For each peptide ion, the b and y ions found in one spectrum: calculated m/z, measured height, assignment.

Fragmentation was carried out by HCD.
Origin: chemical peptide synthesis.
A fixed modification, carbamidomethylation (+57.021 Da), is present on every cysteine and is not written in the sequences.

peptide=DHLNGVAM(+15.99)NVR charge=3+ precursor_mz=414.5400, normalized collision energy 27
537.242 | 100.0 b5
606.303 | 72.9 y5
388.230 | 33.5 y3
535.266 | 32.2 y4
303.655 | 22.9 y5++
636.310 | 22.4 b6
175.119 | 20.2 y1
253.093 | 19.4 b2
366.177 | 13.8 b3
707.347 | 11.4 b7
268.136 | 7.9 y4++
274.187 | 6.2 y2
269.124 | 2.8 b5++
480.220 | 2.4 b4
318.659 | 2.2 b6++
354.177 | 2.1 b7++

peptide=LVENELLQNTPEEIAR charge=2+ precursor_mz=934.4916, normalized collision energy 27
714.378 | 100.0 y6
1057.527 | 99.7 y9
1170.611 | 90.1 y10
929.469 | 85.4 y8
815.426 | 42.8 y7
585.288 | 38.3 b5
1283.695 | 35.6 y11
246.156 | 26.6 y2
213.160 | 25.7 b2
698.372 | 23.8 b6
175.119 | 20.1 y1
359.240 | 18.3 y3
1154.605 | 17.2 b10
456.245 | 15.6 b4
939.515 | 13.4 b8
811.456 | 11.0 b7
342.202 | 10.8 b3
488.283 | 10.3 y4

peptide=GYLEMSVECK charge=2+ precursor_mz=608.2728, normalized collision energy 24
882.370 | 100.0 y7
753.327 | 85.9 y6
622.286 | 54.3 y5
995.454 | 50.6 y8
221.092 | 48.9 b2
334.176 | 35.4 b3
498.230 | 32.7 y8++
463.219 | 17.8 b4
307.143 | 16.6 y2
436.186 | 14.5 y3
535.254 | 14.4 y4
594.259 | 6.6 b5
147.113 | 5.3 y1
681.291 | 2.8 b6
579.762 | 2.8 y9++
377.167 | 1.8 y6++
441.688 | 1.3 y7++
1069.433 | 0.7 b9
909.402 | 0.6 b8
780.360 | 0.5 b7

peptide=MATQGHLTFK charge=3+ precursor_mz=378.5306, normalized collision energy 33
147.113 | 100.0 y1
702.393 | 77.0 y6
395.229 | 72.2 y3
294.181 | 62.1 y2
508.313 | 45.7 y4
466.253 | 24.6 y8++
203.085 | 24.1 b2
645.372 | 21.5 y5
830.452 | 15.7 y7
323.190 | 14.4 y5++
351.700 | 9.1 y6++
415.730 | 7.9 y7++
501.772 | 3.8 y9++
931.500 | 2.5 y8
304.133 | 1.4 b3
626.271 | 0.6 b6

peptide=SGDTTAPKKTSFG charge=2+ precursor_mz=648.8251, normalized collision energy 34
764.430 | 100.0 y7
260.088 | 53.3 b3
835.467 | 31.9 y8
223.108 | 28.3 y2
539.282 | 27.1 y5
361.135 | 26.5 b4
519.285 | 26.5 y10++
145.061 | 23.1 b2
936.515 | 16.3 y9
382.719 | 14.6 y7++
576.798 | 13.4 y11++
667.377 | 10.4 y6
418.237 | 10.2 y8++
468.761 | 10.0 y9++
533.220 | 9.4 b6
462.183 | 9.3 b5
605.309 | 7.6 y12++
1037.563 | 5.2 y10
886.463 | 5.1 b9
987.511 | 5.0 b10
1074.543 | 4.6 b11
310.140 | 4.0 y3
611.309 | 3.7 b12++
537.775 | 3.5 b11++
494.259 | 2.0 b10++
411.187 | 1.8 y4
1152.589 | 1.7 y11

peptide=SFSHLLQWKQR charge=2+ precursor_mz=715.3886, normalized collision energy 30
858.494 | 100.0 y6
598.338 | 75.0 y9++
971.578 | 59.9 y7
554.822 | 59.4 y8++
745.410 | 41.2 y5
617.352 | 38.7 y4
175.119 | 35.8 y1
572.283 | 34.2 b5
459.199 | 28.3 b4
685.367 | 14.4 b6
1195.669 | 9.9 y9
671.873 | 9.9 y10++
235.108 | 8.9 b2

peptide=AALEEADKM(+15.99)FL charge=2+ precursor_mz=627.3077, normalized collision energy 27
975.445 | 100.0 b9
869.407 | 89.4 y7
998.450 | 80.8 y8
740.365 | 71.5 y6
279.170 | 61.0 y2
828.410 | 60.4 b8
256.166 | 54.0 b3
1122.514 | 38.9 b10
488.226 | 37.0 b9++
669.328 | 34.3 y5
143.081 | 29.5 b2
556.271 | 29.4 y9++
385.208 | 28.3 b4
1111.534 | 26.9 y9
132.102 | 22.8 y1
426.206 | 19.7 y3
554.301 | 18.7 y4
514.251 | 16.7 b5
700.315 | 16.1 b7
585.288 | 11.9 b6
561.760 | 8.9 b10++
499.729 | 5.5 y8++
414.709 | 4.4 b8++

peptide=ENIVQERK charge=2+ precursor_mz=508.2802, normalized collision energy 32
659.383 | 100.0 y5
560.315 | 89.6 y4
244.093 | 67.3 b2
772.468 | 38.0 y6
357.177 | 30.6 b3
386.737 | 20.5 y6++
303.214 | 20.5 y2
432.257 | 20.1 y3
443.759 | 15.6 y7++
330.195 | 13.4 y5++
147.113 | 10.8 y1

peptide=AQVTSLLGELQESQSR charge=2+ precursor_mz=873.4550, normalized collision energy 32
1033.491 | 100.0 y9
200.103 | 63.0 b2
1146.575 | 50.1 y10
1447.739 | 23.5 y13
847.427 | 21.9 y7
1346.691 | 19.3 y12
477.242 | 17.7 y4
299.171 | 16.2 b3
734.343 | 15.8 y6
1259.659 | 15.8 y11
976.469 | 14.1 y8
606.284 | 11.0 y5
1546.807 | 8.0 y14
400.219 | 7.5 b4
600.335 | 6.1 b6
262.151 | 5.8 y2
175.119 | 4.8 y1
390.210 | 4.6 y3
713.419 | 3.4 b7
487.251 | 3.3 b5
899.483 | 1.5 b9
770.441 | 0.9 b8
573.791 | 0.6 y10++
1012.567 | 0.6 b10
630.333 | 0.2 y11++